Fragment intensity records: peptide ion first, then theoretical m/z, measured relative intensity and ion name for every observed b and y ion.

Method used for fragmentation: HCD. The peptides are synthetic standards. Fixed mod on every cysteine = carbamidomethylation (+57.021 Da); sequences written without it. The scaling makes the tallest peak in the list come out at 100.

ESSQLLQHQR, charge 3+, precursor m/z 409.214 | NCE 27
175.119 | 12 (y1)
217.082 | 3 (b2)
220.622 | 12 (y3++)
284.651 | 13 (y4++)
303.178 | 28 (y2)
341.193 | 71 (y5++)
397.735 | 100 (y6++)
440.236 | 65 (y3)
461.764 | 14 (y7++)
505.281 | 46 (y8++)
548.797 | 16 (y9++)
568.295 | 52 (y4)
681.379 | 30 (y5)
794.463 | 15 (y6)

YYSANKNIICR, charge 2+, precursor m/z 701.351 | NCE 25
175.119 | 8 (y1)
327.134 | 21 (b2)
335.150 | 10 (y2)
414.166 | 12 (b3)
448.234 | 14 (y3)
459.253 | 6 (y7++)
485.203 | 2 (b4)
494.771 | 12 (y8++)
538.287 | 100 (y9++)
561.318 | 10 (y4)
599.246 | 4 (b5)
619.819 | 37 (y10++)
675.361 | 37 (y5)
727.341 | 6 (b6)
803.456 | 19 (y6)
841.384 | 4 (b7)
917.499 | 28 (y7)
954.468 | 7 (b8)
988.536 | 16 (y8)
1067.552 | 5 (b9)
1075.568 | 53 (y9)
1227.583 | 2 (b10)

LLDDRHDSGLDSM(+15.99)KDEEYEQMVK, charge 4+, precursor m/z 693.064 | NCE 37
147.113 | 100 (y1)
227.175 | 37 (b2)
246.181 | 46 (y2)
377.222 | 38 (y3)
433.212 | 19 (b7++)
476.728 | 11 (b8++)
505.239 | 22 (b9++)
561.781 | 9 (b10++)
619.294 | 40 (b11++)
634.323 | 26 (y5)
649.800 | 13 (y10++)
662.810 | 18 (b12++)
736.328 | 17 (b13++)
750.389 | 11 (b6)
766.834 | 10 (y12++)
797.386 | 33 (y6)
857.889 | 7 (b15++)
865.416 | 33 (b7)
922.410 | 12 (b16++)
926.429 | 25 (y7)
1009.470 | 16 (b9)
1055.471 | 37 (y8)
1170.498 | 37 (y9)
1237.581 | 15 (b11)
1298.593 | 13 (y10)

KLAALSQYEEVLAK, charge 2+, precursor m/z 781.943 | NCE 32
147.113 | 54 (y1)
218.150 | 90 (y2)
242.186 | 29 (b2)
313.223 | 31 (b3)
331.234 | 63 (y3)
384.261 | 35 (b4)
430.302 | 35 (y4)
497.345 | 56 (b5)
502.774 | 8 (b9++)
559.345 | 25 (y5)
567.295 | 23 (b10++)
584.377 | 15 (b6)
616.830 | 8 (b11++)
688.388 | 21 (y6)
712.435 | 19 (b7)
851.451 | 35 (y7)
875.499 | 15 (b8)
979.509 | 21 (y8)
1004.541 | 19 (b9)
1066.542 | 100 (y9)
1133.584 | 69 (b10)
1179.626 | 50 (y10)
1232.652 | 50 (b11)
1250.663 | 42 (y11)
1321.700 | 87 (y12)
1345.736 | 19 (b12)
1416.773 | 12 (b13)
1434.784 | 29 (y13)

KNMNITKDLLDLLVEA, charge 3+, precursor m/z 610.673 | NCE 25
219.098 | 20 (y2)
318.166 | 9 (y3)
586.329 | 3 (b10++)
601.313 | 7 (b5)
643.842 | 11 (b11++)
700.384 | 48 (b12++)
702.360 | 3 (b6)
756.926 | 100 (b13++)
806.461 | 70 (b14++)
870.982 | 20 (b15++)
1058.566 | 1 (b9)

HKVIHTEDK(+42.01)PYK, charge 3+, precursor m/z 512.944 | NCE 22
147.113 | 31 (y1)
266.161 | 22 (b2)
308.190 | 100 (b5++)
358.714 | 44 (b6++)
407.229 | 9 (y3)
423.235 | 27 (b7++)
461.729 | 40 (y7++)
478.314 | 5 (b4)
480.749 | 65 (b8++)
530.259 | 24 (y8++)
565.801 | 61 (b9++)
577.334 | 34 (y4)
614.328 | 6 (b10++)
615.373 | 22 (b5)
636.335 | 71 (y10++)
692.361 | 27 (y5)
695.859 | 70 (b11++)
700.383 | 97 (y11++)
821.404 | 33 (y6)
922.452 | 59 (y7)
1130.595 | 7 (b9)

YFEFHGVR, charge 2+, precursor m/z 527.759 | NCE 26
175.119 | 9 (y1)
234.638 | 2 (y4++)
274.187 | 2 (y2)
308.172 | 6 (y5++)
311.139 | 37 (b2)
331.209 | 23 (y3)
372.693 | 22 (y6++)
440.182 | 19 (b3)
446.227 | 53 (y7++)
468.268 | 33 (y4)
587.250 | 2 (b4)
615.336 | 46 (y5)
724.309 | 6 (b5)
744.379 | 100 (y6)
781.330 | 1 (b6)
880.399 | 2 (b7)
891.447 | 21 (y7)

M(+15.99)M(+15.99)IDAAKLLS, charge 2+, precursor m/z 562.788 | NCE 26
106.050 | 10 (y1)
219.134 | 35 (y2)
295.078 | 67 (b2)
397.183 | 14 (b7++)
408.162 | 25 (b3)
453.725 | 100 (b8++)
460.313 | 16 (y4)
510.267 | 82 (b9++)
523.189 | 18 (b4)
594.226 | 11 (b5)
602.387 | 21 (y6)
665.263 | 41 (b6)
717.414 | 63 (y7)
793.358 | 35 (b7)
830.498 | 51 (y8)
906.442 | 67 (b8)
977.534 | 8 (y9)

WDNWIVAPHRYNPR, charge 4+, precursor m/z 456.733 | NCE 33
175.119 | 10 (y1)
272.172 | 6 (y2)
281.484 | 1 (y6+++)
302.114 | 4 (b2)
313.835 | 6 (y7+++)
353.193 | 1 (y5++)
416.156 | 10 (b3)
421.723 | 10 (y6++)
470.249 | 60 (y7++)
505.768 | 49 (y8++)
549.278 | 5 (y4)
555.302 | 100 (y9++)
602.236 | 5 (b4)
611.844 | 16 (y10++)
704.883 | 3 (y11++)
705.379 | 4 (y5)
715.320 | 3 (b5)
819.418 | 1 (y13++)
825.402 | 4 (b13++)

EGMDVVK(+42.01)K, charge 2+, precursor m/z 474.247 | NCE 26
147.113 | 27 (y1)
187.071 | 10 (b2)
317.218 | 52 (y2)
381.215 | 8 (y6++)
416.287 | 100 (y3)
433.139 | 3 (b4)
515.355 | 40 (y4)
532.207 | 2 (b5)
630.382 | 70 (y5)
761.423 | 11 (y6)
818.444 | 9 (y7)